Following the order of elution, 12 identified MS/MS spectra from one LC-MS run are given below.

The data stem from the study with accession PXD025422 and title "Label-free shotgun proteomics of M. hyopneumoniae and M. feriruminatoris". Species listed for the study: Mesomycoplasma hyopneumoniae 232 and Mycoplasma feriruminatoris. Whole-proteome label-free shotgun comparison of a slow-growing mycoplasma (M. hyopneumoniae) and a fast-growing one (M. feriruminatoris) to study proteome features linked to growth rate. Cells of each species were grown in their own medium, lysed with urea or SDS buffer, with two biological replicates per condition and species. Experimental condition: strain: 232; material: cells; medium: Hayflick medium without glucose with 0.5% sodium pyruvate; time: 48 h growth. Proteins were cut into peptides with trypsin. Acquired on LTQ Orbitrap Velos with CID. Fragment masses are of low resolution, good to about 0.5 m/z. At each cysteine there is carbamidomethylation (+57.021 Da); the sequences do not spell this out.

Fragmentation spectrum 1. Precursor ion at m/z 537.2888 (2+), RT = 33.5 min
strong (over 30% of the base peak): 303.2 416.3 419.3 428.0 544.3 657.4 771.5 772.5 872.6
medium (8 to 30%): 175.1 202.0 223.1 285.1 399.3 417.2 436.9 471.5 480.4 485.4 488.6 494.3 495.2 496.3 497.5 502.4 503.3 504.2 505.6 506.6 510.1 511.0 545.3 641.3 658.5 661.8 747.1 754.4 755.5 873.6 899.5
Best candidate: NSTNLQIQR (99%)
Formula: C43H76N16O16 | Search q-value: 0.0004 | Observed mass: 1072.563 Da
Fragment ions: 175.1 = y1, 416.3 = y3, 544.3 = y4, 657.4 = y5, 771.5 = y6, 872.6 = y7, 436.9 = y7++, 480.4 = y8++, 202.0 = b2, 899.5 = b8, 641.3 = b6-NH3, 285.1 = b3-H2O or y2-H2O, 303.2 = y2 or b3, 399.3 = y3-NH3 or b4-H2O, 754.4 = b7-NH3 or y6-NH3, 545.3 = y4 isotope, 658.5 = y5 isotope, 772.5 = y6 isotope, 873.6 = y7 isotope

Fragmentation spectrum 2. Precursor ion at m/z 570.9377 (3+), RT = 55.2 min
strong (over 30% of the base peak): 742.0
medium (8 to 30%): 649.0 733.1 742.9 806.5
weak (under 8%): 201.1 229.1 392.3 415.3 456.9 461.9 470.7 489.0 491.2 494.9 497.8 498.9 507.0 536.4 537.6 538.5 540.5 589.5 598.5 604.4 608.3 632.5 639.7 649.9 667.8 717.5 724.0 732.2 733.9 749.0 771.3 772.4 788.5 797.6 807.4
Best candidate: VEWTSHSLYTDTGSK (99%)
Formula: C75H111N19O27 | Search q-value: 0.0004 | Observed mass: 1709.791 Da
Fragment ions: 392.3 = y4, 608.3 = y6, 771.3 = y7, 598.5 = y11++, 649.0 = y12++, 742.0 = y13++, 806.5 = y14++, 229.1 = b2, 733.1 = y13-H2O++, 201.1 = a2, 772.4 = y7 isotope

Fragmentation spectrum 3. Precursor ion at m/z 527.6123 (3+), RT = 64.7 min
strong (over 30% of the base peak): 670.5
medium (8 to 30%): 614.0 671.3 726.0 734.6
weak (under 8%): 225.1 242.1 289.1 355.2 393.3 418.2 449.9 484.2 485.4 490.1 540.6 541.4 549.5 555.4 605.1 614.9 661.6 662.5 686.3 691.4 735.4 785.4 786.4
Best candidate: IQLEQALVMHENR (99%)
Formula: C67H113N21O21S | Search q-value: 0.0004 | Observed mass: 1579.815 Da
Fragment ions: 555.4 = y4, 686.3 = y5, 785.4 = y6, 549.5 = y9++, 614.0 = y10++, 670.5 = y11++, 734.6 = y12++, 490.1 = y12+++, 242.1 = b2, 355.2 = b3, 726.0 = y12-NH3++, 225.1 = b2-NH3, 786.4 = y6 isotope

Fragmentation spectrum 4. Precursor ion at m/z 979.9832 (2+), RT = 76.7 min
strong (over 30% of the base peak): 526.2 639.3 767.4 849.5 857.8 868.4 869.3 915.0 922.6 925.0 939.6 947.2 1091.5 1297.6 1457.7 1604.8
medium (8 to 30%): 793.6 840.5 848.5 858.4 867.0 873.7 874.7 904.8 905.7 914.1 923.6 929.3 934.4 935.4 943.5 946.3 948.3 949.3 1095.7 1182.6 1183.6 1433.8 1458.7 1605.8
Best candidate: LLQFCDSQVTQISYEK (99%)
Formula: C86H135N21O29S | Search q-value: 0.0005 | Observed mass: 1957.952 Da
Fragment ions: 526.2 = y4, 639.3 = y5, 767.4 = y6, 868.4 = y7, 1095.7 = y9, 1182.6 = y10, 1297.6 = y11, 1457.7 = y12, 1604.8 = y13, 867.0 = y14++, 1091.5 = b9, 1433.8 = b12, 869.3 = y7 isotope, 1183.6 = y10 isotope, 1458.7 = y12 isotope, 1605.8 = y13 isotope

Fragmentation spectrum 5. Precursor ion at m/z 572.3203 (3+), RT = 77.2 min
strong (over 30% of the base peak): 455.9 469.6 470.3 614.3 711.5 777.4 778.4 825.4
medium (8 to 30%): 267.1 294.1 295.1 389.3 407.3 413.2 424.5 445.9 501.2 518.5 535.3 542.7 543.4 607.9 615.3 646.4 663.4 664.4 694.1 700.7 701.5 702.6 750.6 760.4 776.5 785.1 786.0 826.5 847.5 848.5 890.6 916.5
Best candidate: GSKIDLPNINQQIFK (99%)
Formula: C77H127N21O23 | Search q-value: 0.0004 | Observed mass: 1713.939 Da
Fragment ions: 294.1 = y2, 407.3 = y3, 535.3 = y4, 663.4 = y5, 777.4 = y6, 890.6 = y7, 445.9 = y7++, 607.9 = y10++, 501.2 = b5, 614.3 = b6, 825.4 = b8, 413.2 = b8++, 469.6 = b9++, 711.5 = b13++, 785.1 = b14++, 389.3 = y6++ or y3-H2O, 615.3 = b6 isotope, 664.4 = y5 isotope, 778.4 = y6 isotope, 826.5 = b8 isotope

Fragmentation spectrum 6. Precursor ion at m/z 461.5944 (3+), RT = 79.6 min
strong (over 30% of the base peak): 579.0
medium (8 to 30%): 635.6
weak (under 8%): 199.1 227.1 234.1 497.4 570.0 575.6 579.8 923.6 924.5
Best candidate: LLYFILRDDSK (90%)
Formula: C65H103N15O18 | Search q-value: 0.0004 | Observed mass: 1381.761 Da
Fragment ions: 234.1 = y2, 497.4 = y8++, 579.0 = y9++, 635.6 = y10++, 227.1 = b2, 575.6 = b9++, 199.1 = a2

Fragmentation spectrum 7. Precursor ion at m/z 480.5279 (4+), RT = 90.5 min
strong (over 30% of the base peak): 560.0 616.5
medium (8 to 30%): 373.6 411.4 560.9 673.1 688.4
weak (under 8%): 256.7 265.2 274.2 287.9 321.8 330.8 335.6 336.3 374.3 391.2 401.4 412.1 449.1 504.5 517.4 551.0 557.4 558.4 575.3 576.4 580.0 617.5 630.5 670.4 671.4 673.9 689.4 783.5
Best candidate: KFDPSILPDYIIELKK (90%)
Formula: C92H147N19O25 | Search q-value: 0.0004 | Observed mass: 1918.082 Da
Fragment ions: 560.0 = y9++, 373.6 = y9+++, 616.5 = y10++, 411.4 = y10+++, 673.1 = y11++, 449.1 = y11+++, 391.2 = b3, 575.3 = b5, 688.4 = b6, 401.4 = b7++, 557.4 = b5-H2O, 670.4 = b6-H2O, 558.4 = b5-H2O isotope, 576.4 = b5 isotope, 671.4 = b6-H2O isotope, 689.4 = b6 isotope

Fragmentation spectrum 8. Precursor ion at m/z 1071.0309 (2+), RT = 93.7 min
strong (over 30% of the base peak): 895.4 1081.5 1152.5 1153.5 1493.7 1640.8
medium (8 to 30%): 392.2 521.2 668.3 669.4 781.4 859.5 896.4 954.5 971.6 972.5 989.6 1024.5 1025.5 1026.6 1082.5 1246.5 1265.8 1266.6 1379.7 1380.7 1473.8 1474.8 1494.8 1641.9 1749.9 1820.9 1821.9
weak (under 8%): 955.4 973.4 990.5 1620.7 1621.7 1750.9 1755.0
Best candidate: TASQIFNNLAGENIFEASSK (99%)
Formula: C93H145N25O33 | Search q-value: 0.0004 | Observed mass: 2140.047 Da
Fragment ions: 392.2 = y4, 521.2 = y5, 668.3 = y6, 781.4 = y7, 895.4 = y8, 1024.5 = y9, 1081.5 = y10, 1152.5 = y11, 1265.8 = y12, 1379.7 = y13, 1493.7 = y14, 1640.8 = y15, 989.6 = b9, 1246.5 = b12, 1473.8 = b14, 1620.7 = b15, 1749.9 = b16, 1820.9 = b17, 859.5 = b8-NH3, 971.6 = b9-H2O, 972.5 = b9-NH3, 669.4 = y6 isotope, 896.4 = y8 isotope, 973.4 = b9-NH3 isotope, 990.5 = b9 isotope, 1082.5 = y10 isotope, 1153.5 = y11 isotope, 1266.6 = y12 isotope, 1380.7 = y13 isotope, 1474.8 = b14 isotope, 1494.8 = y14 isotope, 1621.7 = b15 isotope, 1641.9 = y15 isotope, 1750.9 = b16 isotope, 1821.9 = b17 isotope

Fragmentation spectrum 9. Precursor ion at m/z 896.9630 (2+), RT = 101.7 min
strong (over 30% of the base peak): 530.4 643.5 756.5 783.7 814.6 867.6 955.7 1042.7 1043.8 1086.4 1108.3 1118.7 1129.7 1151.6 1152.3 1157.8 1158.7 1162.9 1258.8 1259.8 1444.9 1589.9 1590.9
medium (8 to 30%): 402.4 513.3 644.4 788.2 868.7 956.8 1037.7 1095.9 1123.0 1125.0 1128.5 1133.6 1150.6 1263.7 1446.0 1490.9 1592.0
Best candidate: SNFWTDSAQIIQVVGK (99%)
Formula: C81H125N21O25 | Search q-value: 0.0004 | Observed mass: 1791.911 Da
Fragment ions: 402.4 = y4, 530.4 = y5, 643.5 = y6, 756.5 = y7, 955.7 = y9, 1042.7 = y10, 1157.8 = y11, 1258.8 = y12, 1444.9 = y13, 1150.6 = b10, 1263.7 = b11, 1490.9 = b13, 1589.9 = b14, 513.3 = y5-NH3, 1133.6 = b10-NH3, 644.4 = y6 isotope, 956.8 = y9 isotope, 1043.8 = y10 isotope, 1158.7 = y11 isotope, 1259.8 = y12 isotope, 1446.0 = y13 isotope, 1590.9 = b14 isotope

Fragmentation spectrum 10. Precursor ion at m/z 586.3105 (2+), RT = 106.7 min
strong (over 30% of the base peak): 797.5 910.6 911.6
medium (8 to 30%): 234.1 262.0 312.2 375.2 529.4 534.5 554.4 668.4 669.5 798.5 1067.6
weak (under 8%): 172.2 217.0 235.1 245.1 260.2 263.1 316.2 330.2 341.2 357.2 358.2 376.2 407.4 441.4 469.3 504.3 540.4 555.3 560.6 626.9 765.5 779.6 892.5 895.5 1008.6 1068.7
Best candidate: NFLENFFLK (99%)
Formula: C58H82N12O14 | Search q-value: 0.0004 | Observed mass: 1170.606 Da
Fragment ions: 260.2 = y2, 407.4 = y3, 554.4 = y4, 668.4 = y5, 797.5 = y6, 910.6 = y7, 529.4 = y8++, 262.0 = b2, 375.2 = b3, 504.3 = b4, 765.5 = b6, 779.6 = y6-H2O, 892.5 = y7-H2O, 245.1 = b2-NH3, 357.2 = b3-H2O, 358.2 = b3-NH3, 895.5 = b7-NH3, 1008.6 = b8-NH3, 234.1 = a2, 376.2 = b3 isotope, 555.3 = y4 isotope, 669.5 = y5 isotope, 798.5 = y6 isotope, 911.6 = y7 isotope

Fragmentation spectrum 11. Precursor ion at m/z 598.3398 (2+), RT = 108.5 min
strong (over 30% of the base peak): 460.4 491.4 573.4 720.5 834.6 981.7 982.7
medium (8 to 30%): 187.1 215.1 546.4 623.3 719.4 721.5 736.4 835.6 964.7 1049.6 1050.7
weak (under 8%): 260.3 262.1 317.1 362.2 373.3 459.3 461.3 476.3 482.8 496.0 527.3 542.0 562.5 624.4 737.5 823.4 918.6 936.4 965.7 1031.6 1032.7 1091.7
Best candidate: DVFNFISIIK (99%)
Formula: C58H90N12O15 | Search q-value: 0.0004 | Observed mass: 1194.665 Da
Fragment ions: 260.3 = y2, 373.3 = y3, 460.4 = y4, 573.4 = y5, 720.5 = y6, 834.6 = y7, 981.7 = y8, 491.4 = y8++, 215.1 = b2, 362.2 = b3, 476.3 = b4, 623.3 = b5, 736.4 = b6, 823.4 = b7, 936.4 = b8, 1049.6 = b9, 964.7 = y8-NH3, 459.3 = b4-NH3, 719.4 = b6-NH3, 918.6 = b8-H2O, 1031.6 = b9-H2O, 1032.7 = b9-NH3, 187.1 = a2, 461.3 = y4 isotope, 624.4 = b5 isotope, 721.5 = y6 isotope, 737.5 = b6 isotope, 835.6 = y7 isotope, 965.7 = y8-NH3 isotope, 982.7 = y8 isotope, 1050.7 = b9 isotope

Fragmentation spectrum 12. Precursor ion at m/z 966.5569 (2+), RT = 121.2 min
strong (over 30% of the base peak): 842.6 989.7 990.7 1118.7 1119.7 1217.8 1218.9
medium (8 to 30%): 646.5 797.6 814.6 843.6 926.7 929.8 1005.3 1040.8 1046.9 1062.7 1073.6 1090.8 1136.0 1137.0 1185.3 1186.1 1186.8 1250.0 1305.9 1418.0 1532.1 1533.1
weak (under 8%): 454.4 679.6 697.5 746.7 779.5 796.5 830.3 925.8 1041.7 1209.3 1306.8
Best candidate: SSLINSLVEFPVSIVSLK (90%)
Formula: C89H150N20O27 | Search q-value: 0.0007 | Observed mass: 1931.099 Da
Fragment ions: 646.5 = y6, 842.6 = y8, 989.7 = y9, 1118.7 = y10, 1217.8 = y11, 1418.0 = y13, 1532.1 = y14, 814.6 = b8, 1090.8 = b10, 697.5 = b7-H2O, 796.5 = b8-H2O, 797.6 = b8-NH3, 925.8 = b9-H2O, 1073.6 = b10-NH3, 1062.7 = a10, 843.6 = y8 isotope, 990.7 = y9 isotope, 1119.7 = y10 isotope, 1218.9 = y11 isotope, 1533.1 = y14 isotope